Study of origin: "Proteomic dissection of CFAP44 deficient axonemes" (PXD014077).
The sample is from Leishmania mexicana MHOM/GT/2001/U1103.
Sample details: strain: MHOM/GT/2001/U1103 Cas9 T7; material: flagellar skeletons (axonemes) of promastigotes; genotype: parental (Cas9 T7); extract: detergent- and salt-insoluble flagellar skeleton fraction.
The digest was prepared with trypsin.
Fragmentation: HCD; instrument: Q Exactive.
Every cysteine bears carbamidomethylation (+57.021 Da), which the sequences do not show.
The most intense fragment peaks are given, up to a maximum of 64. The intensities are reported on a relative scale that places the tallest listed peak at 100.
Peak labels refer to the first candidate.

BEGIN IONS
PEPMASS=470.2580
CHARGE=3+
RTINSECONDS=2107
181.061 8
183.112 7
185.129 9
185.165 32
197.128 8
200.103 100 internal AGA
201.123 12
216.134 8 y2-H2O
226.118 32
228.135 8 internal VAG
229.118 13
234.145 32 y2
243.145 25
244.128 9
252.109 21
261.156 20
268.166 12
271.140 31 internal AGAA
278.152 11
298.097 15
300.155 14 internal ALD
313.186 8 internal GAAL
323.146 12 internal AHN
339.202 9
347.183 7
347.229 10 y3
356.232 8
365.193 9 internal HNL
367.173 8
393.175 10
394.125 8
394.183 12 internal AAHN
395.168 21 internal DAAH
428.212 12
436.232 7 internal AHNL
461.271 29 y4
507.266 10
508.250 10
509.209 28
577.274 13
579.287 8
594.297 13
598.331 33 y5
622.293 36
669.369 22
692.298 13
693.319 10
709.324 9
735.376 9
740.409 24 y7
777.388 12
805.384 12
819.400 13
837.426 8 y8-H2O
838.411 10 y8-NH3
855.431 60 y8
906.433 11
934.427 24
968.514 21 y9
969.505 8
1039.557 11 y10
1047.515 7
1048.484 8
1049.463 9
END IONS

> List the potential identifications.
* AVAGAALDAAHNLSK (0.99)

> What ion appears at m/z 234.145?
The m/z 234.145 peak is y2, meaning the last 2 residues (SK), charge 1+.

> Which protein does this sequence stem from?
Cilia- and flagella-associated protein 91 (LMXM_32_2220, E9B461), residues 734 to 748.